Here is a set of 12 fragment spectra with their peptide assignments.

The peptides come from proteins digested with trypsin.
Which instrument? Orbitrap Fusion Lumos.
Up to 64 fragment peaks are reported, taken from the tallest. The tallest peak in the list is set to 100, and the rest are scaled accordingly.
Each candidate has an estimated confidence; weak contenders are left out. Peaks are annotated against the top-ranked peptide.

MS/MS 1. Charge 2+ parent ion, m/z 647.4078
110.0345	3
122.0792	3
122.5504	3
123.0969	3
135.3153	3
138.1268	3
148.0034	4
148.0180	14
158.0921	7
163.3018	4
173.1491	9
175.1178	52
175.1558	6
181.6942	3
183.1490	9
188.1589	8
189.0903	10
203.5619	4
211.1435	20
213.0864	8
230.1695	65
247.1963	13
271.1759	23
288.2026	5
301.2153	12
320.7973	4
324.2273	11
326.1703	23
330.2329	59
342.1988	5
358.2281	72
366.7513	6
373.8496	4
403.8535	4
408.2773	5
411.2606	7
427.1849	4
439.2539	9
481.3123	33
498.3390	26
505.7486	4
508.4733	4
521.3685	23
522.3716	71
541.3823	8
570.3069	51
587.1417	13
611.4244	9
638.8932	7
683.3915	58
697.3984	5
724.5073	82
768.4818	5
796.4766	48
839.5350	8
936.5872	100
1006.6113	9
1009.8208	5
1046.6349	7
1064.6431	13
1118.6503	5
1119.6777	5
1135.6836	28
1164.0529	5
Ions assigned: 175.1178: y1 | 288.2026: y2 | 498.3390: y4 | 611.4244: y5 | 724.5073: y6 | 839.5350: y7 | 936.5872: y8 | 358.2281: b1 | 570.3069: b3 | 683.3915: b4 | 796.4766: b5 | 1006.6113: b7 | 158.0921: y1-NH3 | 271.1759: y2-NH3 | 481.3123: y4-NH3 | 411.2606: y7-H2O 2+ | 330.2329: a1 | 768.4818: a5 | 638.8932: parent-NH3 2+ | 183.1490: internal IP-CO | 211.1435: internal IP | 213.0864: internal PD | 324.2273: internal LIP | 326.1703: internal PDL | 342.1988: internal DLI | 439.2539: internal PDLI | 230.1695: tag ion
Shortlist:
* [+229.1629]-QPDLIPLLR (very high)
Modifications: a TMT 6/10/11-plex tag on the N-terminus; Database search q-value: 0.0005

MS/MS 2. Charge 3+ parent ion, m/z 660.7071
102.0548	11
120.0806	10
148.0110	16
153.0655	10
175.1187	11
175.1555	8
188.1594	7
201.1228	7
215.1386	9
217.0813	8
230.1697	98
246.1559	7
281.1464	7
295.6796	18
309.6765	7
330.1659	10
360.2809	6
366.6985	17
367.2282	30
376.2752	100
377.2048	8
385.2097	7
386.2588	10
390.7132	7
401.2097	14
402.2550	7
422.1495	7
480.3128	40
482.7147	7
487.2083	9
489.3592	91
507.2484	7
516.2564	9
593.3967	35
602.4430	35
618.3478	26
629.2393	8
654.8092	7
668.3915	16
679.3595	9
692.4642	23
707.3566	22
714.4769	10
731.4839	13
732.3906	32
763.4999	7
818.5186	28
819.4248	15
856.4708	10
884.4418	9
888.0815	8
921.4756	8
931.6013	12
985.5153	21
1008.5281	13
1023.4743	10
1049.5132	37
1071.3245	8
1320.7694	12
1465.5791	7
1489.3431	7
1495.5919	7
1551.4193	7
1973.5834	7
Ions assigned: 376.2752: y1 | 489.3592: y2 | 602.4430: y3 | 731.4839: y4 | 818.5186: y5 | 931.6013: y6 | 377.2048: b1 | 618.3478: b3 | 732.3906: b4 | 819.4248: b5 | 1049.5132: b7 | 668.3915: b4-CH4SO | 856.4708: b6-CH4SO | 985.5153: b7-CH4SO | 330.1659: internal EIS | 102.0548: E immonium | 230.1697: tag ion
Shortlist:
* [+229.1629]-M[+15.9949]QLNSTEISELIK[+229.1629] (very high)
Modifications: a TMT 6/10/11-plex tag on the N-terminus, oxidation on M1 and a TMT 6/10/11-plex tag on K13; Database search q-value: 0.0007

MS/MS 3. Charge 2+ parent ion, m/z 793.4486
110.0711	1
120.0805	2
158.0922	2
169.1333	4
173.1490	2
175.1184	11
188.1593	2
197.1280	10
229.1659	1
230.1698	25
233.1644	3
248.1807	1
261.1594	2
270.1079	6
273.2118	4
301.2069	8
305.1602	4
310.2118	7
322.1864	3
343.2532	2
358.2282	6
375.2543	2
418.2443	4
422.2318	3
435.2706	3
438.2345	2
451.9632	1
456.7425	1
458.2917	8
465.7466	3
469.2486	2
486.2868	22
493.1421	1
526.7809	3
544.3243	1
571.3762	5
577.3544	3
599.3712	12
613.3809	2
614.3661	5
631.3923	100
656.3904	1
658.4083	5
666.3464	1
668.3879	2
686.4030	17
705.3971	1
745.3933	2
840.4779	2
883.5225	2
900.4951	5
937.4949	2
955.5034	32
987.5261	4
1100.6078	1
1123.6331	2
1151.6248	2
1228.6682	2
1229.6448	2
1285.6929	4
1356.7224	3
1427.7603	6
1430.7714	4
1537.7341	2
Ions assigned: 175.1184: y1 | 322.1864: y2 | 435.2706: y3 | 631.3923: y5 | 900.4951: y8 | 987.5261: y9 | 1100.6078: y10 | 1228.6682: y11 | 1285.6929: y12 | 301.2069: b1 | 358.2282: b2 | 486.2868: b3 | 599.3712: b4 | 686.4030: b5 | 840.4779: b7 | 955.5034: b8 | 1151.6248: b10 | 158.0922: y1-NH3 | 305.1602: y2-NH3 | 418.2443: y3-NH3 | 614.3661: y5-NH3 | 668.3879: b5-H2O | 937.4949: b8-H2O | 273.2118: a1 | 458.2917: a3 | 571.3762: a4 | 658.4083: a5 | 1123.6331: a10 | 169.1333: internal PV-CO | 197.1280: internal PV | 233.1644: internal LF-CO | 261.1594: internal LF | 270.1079: internal PGD | 310.2118: internal PVL | 120.0805: F immonium | 230.1698: tag ion
Shortlist:
* [+229.1629]-AGQLSPGDPVLFR (very high)
Modifications: a TMT 6/10/11-plex tag on the N-terminus; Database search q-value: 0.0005

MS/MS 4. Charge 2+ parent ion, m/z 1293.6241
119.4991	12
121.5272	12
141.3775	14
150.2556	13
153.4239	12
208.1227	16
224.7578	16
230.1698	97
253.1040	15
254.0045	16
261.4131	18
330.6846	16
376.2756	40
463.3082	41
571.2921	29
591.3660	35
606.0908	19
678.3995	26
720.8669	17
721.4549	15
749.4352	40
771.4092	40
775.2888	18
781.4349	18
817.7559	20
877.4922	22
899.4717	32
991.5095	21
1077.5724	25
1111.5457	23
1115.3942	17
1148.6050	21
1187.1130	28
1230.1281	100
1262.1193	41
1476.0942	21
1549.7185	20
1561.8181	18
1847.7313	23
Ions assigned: 376.2756: y1 | 463.3082: y2 | 591.3660: y3 | 678.3995: y4 | 749.4352: y5 | 877.4922: y6 | 1077.5724: y8 | 1148.6050: y9 | 571.2921: b3-CH4SO | 771.4092: b5-CH4SO | 899.4717: b6-CH4SO | 230.1698: tag ion
Shortlist:
* [+229.1629]-M[+15.9949]EESLQEM[+15.9949]AQAAEQASQSK[+229.1629] (high)
Modifications: a TMT 6/10/11-plex tag on the N-terminus, oxidation on M1, oxidation on M8 and a TMT 6/10/11-plex tag on K19; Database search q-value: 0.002

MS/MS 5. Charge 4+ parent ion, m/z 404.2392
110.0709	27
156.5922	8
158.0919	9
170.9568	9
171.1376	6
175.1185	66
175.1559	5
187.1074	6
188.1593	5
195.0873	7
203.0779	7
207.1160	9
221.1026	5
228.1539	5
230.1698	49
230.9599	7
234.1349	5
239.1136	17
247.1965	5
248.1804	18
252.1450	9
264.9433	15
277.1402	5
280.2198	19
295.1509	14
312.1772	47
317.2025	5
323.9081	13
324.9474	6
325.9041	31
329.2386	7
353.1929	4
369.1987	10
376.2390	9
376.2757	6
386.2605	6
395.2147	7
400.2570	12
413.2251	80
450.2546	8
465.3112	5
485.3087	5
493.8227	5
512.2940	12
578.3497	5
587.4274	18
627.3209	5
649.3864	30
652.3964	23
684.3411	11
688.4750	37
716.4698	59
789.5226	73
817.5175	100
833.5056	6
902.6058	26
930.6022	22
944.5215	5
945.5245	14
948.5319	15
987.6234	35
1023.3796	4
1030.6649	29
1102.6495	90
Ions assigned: 175.1185: y1 | 312.1772: y2 | 156.5922: y2 2+ | 413.2251: y3 | 207.1160: y3 2+ | 512.2940: y4 | 627.3209: y5 | 684.3411: y6 | 587.4274: b1 | 716.4698: b2 | 817.5175: b3 | 930.6022: b4 | 987.6234: b5 | 1102.6495: b6 | 158.0919: y1-NH3 | 295.1509: y2-NH3 | 395.2147: y3-H2O | 400.2570: b3-H2O 2+ | 485.3087: b5-H2O 2+ | 688.4750: a2 | 789.5226: a3 | 902.6058: a4 | 221.1026: internal TH-H2O | 239.1136: internal TH | 110.0709: H immonium | 230.1698: tag ion
Shortlist:
* [+229.1629]-K[+229.1629]ETLGDVTHR (very high)
Modifications: a TMT 6/10/11-plex tag on the N-terminus and a TMT 6/10/11-plex tag on K1; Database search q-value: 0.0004

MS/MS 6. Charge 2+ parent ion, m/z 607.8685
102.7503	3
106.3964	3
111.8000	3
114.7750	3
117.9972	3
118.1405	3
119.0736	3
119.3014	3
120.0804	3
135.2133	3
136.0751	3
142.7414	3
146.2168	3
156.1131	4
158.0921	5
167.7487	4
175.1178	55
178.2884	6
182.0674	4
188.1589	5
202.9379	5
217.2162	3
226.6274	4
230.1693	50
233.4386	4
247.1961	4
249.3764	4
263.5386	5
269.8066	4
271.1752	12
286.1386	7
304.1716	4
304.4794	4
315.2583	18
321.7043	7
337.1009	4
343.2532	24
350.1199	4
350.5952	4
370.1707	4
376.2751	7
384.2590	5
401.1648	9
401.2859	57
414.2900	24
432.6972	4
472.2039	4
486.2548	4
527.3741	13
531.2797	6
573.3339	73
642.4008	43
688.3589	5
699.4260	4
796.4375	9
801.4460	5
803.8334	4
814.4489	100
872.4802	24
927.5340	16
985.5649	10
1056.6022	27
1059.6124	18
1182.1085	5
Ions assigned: 175.1178: y1 | 401.2859: y3 | 573.3339: y5 | 688.3589: y6 | 801.4460: y7 | 872.4802: y8 | 343.2532: b1 | 414.2900: b2 | 527.3741: b3 | 642.4008: b4 | 699.4260: b5 | 814.4489: b6 | 927.5340: b7 | 158.0921: y1-NH3 | 271.1752: y2-NH3 | 384.2590: y3-NH3 | 796.4375: b6-H2O | 315.2583: a1 | 286.1386: internal LDG | 401.1648: internal LDGD | 230.1693: tag ion
Shortlist:
* [+229.1629]-LALDGDLIR (very high)
Modifications: a TMT 6/10/11-plex tag on the N-terminus; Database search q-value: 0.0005

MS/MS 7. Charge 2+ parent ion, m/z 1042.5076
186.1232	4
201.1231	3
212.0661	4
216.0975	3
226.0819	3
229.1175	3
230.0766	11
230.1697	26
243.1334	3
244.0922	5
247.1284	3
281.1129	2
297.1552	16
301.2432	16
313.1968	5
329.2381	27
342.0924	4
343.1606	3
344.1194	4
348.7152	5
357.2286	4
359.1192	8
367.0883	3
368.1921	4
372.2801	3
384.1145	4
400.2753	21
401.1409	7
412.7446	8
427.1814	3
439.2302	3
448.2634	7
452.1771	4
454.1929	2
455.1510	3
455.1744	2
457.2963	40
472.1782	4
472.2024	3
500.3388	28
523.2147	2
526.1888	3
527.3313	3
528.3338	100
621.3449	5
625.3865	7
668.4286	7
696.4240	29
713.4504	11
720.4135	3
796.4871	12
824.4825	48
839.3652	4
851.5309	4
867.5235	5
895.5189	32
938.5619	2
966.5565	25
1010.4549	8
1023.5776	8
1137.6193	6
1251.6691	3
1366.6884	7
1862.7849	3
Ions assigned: 247.1284: y2 | 329.2381: b1 | 400.2753: b2 | 457.2963: b3 | 528.3338: b4 | 625.3865: b5 | 696.4240: b6 | 824.4825: b7 | 895.5189: b8 | 966.5565: b9 | 1023.5776: b10 | 1137.6193: b11 | 1251.6691: b12 | 1366.6884: b13 | 229.1175: y2-H2O | 472.2024: y4-H2O | 301.2432: a1 | 372.2801: a2 | 500.3388: a4 | 668.4286: a6 | 796.4871: a7 | 867.5235: a8 | 938.5619: a9 | 216.0975: internal NE-CO | 226.0819: internal NE-H2O | 230.0766: internal ND | 243.1334: internal EL | 244.0922: internal NE | 297.1552: internal PAQ | 343.1606: internal NDL | 344.1194: internal NND | 359.1192: internal DNE | 368.1921: internal APAQ | 401.1409: internal GNND | 439.2302: internal PAQAA | 230.1697: tag ion
Shortlist:
* [+229.1629]-VAGAPAQAAGNNDLDNELD (very high)
Modifications: a TMT 6/10/11-plex tag on the N-terminus; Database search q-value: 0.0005

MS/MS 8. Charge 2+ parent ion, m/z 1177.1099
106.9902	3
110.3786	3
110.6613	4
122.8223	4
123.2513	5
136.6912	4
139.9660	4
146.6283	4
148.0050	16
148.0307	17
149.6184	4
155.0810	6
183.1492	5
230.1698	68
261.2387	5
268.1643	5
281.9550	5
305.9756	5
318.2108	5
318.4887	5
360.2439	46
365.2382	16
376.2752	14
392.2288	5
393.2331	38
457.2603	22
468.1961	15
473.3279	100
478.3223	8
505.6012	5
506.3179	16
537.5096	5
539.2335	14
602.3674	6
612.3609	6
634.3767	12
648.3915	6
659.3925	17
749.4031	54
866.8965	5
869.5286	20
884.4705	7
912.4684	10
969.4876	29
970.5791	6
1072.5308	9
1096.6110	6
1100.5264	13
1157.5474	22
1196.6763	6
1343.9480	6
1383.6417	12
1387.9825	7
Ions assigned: 376.2752: y1 | 473.3279: y2 | 602.3674: y3 | 659.3925: y4 | 869.5286: y6 | 970.5791: y7 | 1196.6763: y9 | 393.2331: b1 | 506.3179: b2 | 634.3767: b3 | 749.4031: b4 | 912.4684: b5 | 969.4876: b6 | 1100.5264: b7 | 1157.5474: b8 | 1383.6417: b10 | 365.2382: a1 | 478.3223: a2 | 884.4705: a5 | 1072.5308: a7 | 155.0810: internal GP | 268.1643: internal PLG | 230.1698: tag ion
Shortlist:
* [+229.1629]-YLQDYGMGPETPLGEPK[+229.1629] (very high)
Modifications: a TMT 6/10/11-plex tag on the N-terminus and a TMT 6/10/11-plex tag on K17; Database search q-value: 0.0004

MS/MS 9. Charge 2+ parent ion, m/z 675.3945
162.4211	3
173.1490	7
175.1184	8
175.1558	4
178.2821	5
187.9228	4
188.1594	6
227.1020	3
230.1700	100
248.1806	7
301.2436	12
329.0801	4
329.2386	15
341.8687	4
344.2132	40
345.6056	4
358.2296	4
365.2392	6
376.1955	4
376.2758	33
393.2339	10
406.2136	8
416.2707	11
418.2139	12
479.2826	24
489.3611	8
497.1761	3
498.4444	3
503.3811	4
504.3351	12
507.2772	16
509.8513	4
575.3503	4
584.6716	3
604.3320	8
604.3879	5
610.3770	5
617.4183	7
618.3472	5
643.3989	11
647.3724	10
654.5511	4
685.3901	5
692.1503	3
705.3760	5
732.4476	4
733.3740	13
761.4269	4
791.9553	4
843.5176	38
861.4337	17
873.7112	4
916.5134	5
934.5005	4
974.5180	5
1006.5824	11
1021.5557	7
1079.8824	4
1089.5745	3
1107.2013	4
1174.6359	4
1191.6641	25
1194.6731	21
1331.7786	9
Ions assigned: 376.2758: y1 | 504.3351: y2 | 617.4183: y3 | 843.5176: y5 | 1006.5824: y6 | 344.2132: b1 | 507.2772: b2 | 604.3320: b3 | 733.3740: b4 | 974.5180: b6 | 479.2826: a2 | 705.3760: a4 | 230.1700: tag ion
Shortlist:
* [+229.1629]-NYPELQK[+229.1629] (very high)
Modifications: a TMT 6/10/11-plex tag on the N-terminus and a TMT 6/10/11-plex tag on K7; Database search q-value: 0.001

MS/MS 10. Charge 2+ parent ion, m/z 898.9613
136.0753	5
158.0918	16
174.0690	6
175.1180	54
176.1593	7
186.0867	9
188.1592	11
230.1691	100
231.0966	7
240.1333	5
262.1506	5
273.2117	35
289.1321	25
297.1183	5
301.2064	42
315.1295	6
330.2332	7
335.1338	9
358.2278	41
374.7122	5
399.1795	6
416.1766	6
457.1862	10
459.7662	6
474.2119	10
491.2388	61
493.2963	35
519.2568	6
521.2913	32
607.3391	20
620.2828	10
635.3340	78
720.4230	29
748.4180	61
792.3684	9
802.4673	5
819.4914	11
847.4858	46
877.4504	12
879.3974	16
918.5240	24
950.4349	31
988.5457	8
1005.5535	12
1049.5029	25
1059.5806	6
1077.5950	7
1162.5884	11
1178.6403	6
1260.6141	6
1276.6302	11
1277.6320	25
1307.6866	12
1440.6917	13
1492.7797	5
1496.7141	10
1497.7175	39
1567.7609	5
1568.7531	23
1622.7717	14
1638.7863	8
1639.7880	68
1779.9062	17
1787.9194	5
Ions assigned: 175.1180: y1 | 491.2388: y4 | 620.2828: y5 | 792.3684: y7 | 879.3974: y8 | 950.4349: y9 | 1049.5029: y10 | 1162.5884: y11 | 1276.6302: y12 | 1496.7141: y14 | 301.2064: b1 | 358.2278: b2 | 521.2913: b3 | 635.3340: b4 | 748.4180: b5 | 847.4858: b6 | 918.5240: b7 | 1005.5535: b8 | 158.0918: y1-NH3 | 289.1321: y2-NH3 | 474.2119: y4-NH3 | 273.2117: a1 | 330.2332: a2 | 493.2963: a3 | 607.3391: a4 | 720.4230: a5 | 819.4914: a6 | 186.0867: internal GQ | 231.0966: internal TE | 297.1183: internal EGQ-H2O | 315.1295: internal EGQ | 335.1338: internal GYN | 416.1766: internal TEGQ | 136.0753: Y immonium | 230.1691: tag ion
Shortlist:
* [+229.1629]-AGYNLVASATEGQMR (very high)
Modifications: a TMT 6/10/11-plex tag on the N-terminus; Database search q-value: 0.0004

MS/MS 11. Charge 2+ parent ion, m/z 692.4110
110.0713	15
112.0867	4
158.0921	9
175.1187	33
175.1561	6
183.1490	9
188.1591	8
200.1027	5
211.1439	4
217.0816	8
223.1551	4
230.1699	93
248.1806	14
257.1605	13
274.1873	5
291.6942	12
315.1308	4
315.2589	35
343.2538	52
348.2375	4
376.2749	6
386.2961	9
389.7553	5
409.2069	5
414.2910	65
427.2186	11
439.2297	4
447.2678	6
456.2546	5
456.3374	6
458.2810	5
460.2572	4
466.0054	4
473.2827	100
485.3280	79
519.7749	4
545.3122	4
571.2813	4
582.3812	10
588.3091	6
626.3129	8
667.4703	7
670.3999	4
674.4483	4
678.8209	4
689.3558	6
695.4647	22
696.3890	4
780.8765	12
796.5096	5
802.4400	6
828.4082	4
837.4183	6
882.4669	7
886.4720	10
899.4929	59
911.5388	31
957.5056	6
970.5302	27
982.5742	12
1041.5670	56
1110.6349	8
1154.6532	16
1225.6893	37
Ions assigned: 175.1187: y1 | 274.1873: y2 | 473.2827: y4 | 588.3091: y5 | 689.3558: y6 | 802.4400: y7 | 899.4929: y8 | 970.5302: y9 | 1041.5670: y10 | 343.2538: b1 | 414.2910: b2 | 485.3280: b3 | 582.3812: b4 | 695.4647: b5 | 796.5096: b6 | 911.5388: b7 | 982.5742: b8 | 1110.6349: b9 | 158.0921: y1-NH3 | 257.1605: y2-NH3 | 456.2546: y4-NH3 | 571.2813: y5-NH3 | 882.4669: y8-NH3 | 315.2589: a1 | 386.2961: a2 | 667.4703: a5 | 183.1490: internal PI-CO | 200.1027: internal AQ | 211.1439: internal PI | 217.0816: internal TD | 315.1308: internal DAQ | 427.2186: internal PITD | 626.3129: internal PITDAQ | 112.0867: R-NH3 immonium | 230.1699: tag ion
Shortlist:
* [+229.1629]-LAAPITDAQVR (very high)
Modifications: a TMT 6/10/11-plex tag on the N-terminus; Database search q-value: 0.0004

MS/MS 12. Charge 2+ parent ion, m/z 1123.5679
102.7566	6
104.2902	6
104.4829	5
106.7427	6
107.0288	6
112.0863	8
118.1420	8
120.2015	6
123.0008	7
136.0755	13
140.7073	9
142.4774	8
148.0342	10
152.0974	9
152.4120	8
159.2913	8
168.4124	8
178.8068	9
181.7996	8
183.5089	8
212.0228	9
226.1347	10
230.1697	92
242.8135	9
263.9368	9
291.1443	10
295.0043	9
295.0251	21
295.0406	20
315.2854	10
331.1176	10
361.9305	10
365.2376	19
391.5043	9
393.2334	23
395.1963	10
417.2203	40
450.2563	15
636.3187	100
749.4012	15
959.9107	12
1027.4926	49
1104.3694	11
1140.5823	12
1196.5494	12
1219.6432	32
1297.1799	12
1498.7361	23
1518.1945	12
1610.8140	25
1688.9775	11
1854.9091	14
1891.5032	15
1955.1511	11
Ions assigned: 417.2203: y4 | 1219.6432: y11 | 1610.8140: y14 | 393.2334: b1 | 450.2563: b2 | 636.3187: b4 | 749.4012: b5 | 1027.4926: b7 | 1140.5823: b8 | 365.2376: a1 | 112.0863: R-NH3 immonium | 136.0755: Y immonium | 230.1697: tag ion
Shortlist:
* [+229.1629]-YGADIYDIYGQVIEGQGR (high)
Modifications: a TMT 6/10/11-plex tag on the N-terminus; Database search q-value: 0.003